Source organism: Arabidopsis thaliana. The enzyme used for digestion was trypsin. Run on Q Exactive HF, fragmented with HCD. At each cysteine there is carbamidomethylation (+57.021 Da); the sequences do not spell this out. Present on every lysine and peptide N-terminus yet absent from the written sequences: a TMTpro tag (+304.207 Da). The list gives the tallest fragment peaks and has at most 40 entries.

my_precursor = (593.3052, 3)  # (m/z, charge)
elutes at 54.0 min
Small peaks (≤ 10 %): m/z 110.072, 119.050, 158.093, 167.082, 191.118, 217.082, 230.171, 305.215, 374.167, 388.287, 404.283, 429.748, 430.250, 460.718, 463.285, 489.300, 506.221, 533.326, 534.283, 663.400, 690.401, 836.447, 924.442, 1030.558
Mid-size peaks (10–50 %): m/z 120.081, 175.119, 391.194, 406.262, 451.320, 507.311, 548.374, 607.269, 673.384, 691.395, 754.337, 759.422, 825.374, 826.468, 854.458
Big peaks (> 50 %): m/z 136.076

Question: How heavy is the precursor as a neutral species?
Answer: 1776.894 Da, from (m/z − 1.00728) × 3.

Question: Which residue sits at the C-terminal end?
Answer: The residue is arginine (R).

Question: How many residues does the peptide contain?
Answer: 13 residues in total.

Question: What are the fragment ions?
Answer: 120.081 is imm. F; 136.076 is imm. Y; 158.093 is y1-NH3; 175.119 is y1; 217.082 is internal TD; 305.215 is tag ion; 374.167 is y3-NH3; 391.194 is y3; 406.262 is b1; 489.300 is b2-H2O; 506.221 is y4; 507.311 is b2; 607.269 is y5; 663.400 is a4; 673.384 is b4-H2O; 691.395 is b4; 754.337 is y6; 825.374 is y7; 826.468 is a5; 836.447 is b5-H2O; 854.458 is b5; 924.442 is y8

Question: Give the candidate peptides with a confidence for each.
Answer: {"TTPSYVAFTDSER": "confident"}

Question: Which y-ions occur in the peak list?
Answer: y1, y3, y4, y5, y6, y7 and y8.

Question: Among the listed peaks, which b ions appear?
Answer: b1, b2, b4 and b5.